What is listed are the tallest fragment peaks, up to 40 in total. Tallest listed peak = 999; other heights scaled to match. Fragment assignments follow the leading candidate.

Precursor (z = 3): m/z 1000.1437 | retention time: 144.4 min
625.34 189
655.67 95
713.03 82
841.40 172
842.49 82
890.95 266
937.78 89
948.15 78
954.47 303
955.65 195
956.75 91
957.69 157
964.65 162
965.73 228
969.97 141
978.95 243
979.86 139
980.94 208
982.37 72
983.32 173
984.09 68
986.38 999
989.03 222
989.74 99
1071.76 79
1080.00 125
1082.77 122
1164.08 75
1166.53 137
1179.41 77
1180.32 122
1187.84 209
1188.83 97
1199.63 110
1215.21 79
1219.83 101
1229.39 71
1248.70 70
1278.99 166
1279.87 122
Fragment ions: none made
Sequence: no reliable match
Measured neutral mass: 2997.409 Da

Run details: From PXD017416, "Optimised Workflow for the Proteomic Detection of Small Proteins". Origin (species): Bacillus subtilis subsp. subtilis str. 168. The sample: strain: 168 trp+; material: cells; extract: Lys-C digest; method: LTQ Orbitrap Elite, CID. Fragmentation was carried out by CID. Low-resolution MS/MS; allow 0.5 m/z on fragment masses.